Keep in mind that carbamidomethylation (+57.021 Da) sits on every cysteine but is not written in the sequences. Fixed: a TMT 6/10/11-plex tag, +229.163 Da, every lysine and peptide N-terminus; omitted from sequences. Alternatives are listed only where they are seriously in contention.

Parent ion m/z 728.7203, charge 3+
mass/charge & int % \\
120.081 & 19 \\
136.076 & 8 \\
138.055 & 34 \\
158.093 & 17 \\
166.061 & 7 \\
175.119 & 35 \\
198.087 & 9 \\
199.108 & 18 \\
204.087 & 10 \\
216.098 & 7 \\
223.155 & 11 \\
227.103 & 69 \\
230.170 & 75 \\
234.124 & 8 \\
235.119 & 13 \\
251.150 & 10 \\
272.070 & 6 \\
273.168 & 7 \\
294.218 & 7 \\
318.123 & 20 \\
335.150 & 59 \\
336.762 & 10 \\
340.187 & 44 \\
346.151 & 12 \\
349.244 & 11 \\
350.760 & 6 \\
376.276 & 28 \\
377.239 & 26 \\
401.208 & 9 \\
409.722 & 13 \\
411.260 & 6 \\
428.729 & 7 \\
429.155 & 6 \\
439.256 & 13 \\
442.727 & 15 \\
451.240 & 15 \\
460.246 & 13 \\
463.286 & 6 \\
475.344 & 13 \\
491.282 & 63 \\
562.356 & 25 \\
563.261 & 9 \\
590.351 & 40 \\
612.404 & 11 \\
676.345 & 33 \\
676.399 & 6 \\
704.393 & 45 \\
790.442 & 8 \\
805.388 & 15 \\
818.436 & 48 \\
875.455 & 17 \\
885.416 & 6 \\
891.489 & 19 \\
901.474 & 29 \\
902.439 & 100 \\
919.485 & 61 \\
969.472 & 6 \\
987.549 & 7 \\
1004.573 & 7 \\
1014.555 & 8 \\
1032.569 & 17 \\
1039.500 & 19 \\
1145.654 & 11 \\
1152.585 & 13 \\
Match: FNVNNTILHPEIVECR
Confidence: almost certain, 99%
Other possibilities: n/a
PTMs: only the fixed ones; Calculated mass: 2183.1360 Da; Share of listed intensity explained: 79%; Bonds covered: 14 of 15; Protein: Xaa-Pro dipeptidase (Pepd, Q11136); Stretches of unproven order: V13-E14
Interpreted peaks:
immonium F: 120.081
y(1)-NH3+: 158.093
y(1)+: 175.119
internal-NT-H2O: 198.087
internal-PE-CO: 199.108
internal-NT: 216.098
internal-LH-CO: 223.155
internal-PE: 227.103
cleaved tag: 230.170
internal-HP: 235.119
internal-LH: 251.150
y(2)-NH3+: 318.123
y(2)+: 335.150
internal-PEI: 340.187
a(1)+: 349.244
b(1)+: 377.239
internal-PEIV: 439.256
a(2)+: 463.286
b(2)+: 491.282
a(3)+: 562.356
y(4)+: 563.261
b(3)+: 590.351
y(5)+: 676.345
a(4)+: 676.399
b(4)+: 704.393
a(5)+: 790.442
y(6)+: 805.388
b(5)+: 818.436
y(7)-NH3+: 885.416
a(6)+: 891.489
b(6)-H2O+: 901.474
y(7)+: 902.439
b(6)+: 919.485
a(7)+: 1004.573
b(7)-H2O+: 1014.555
b(7)+: 1032.569
y(8)+: 1039.500
b(8)+: 1145.654
y(9)+: 1152.585

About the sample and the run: The biological source of the sample is Mus musculus. Sample details: material: liver. Cleaved with trypsin. What were the spectra measured on? Q Exactive HF.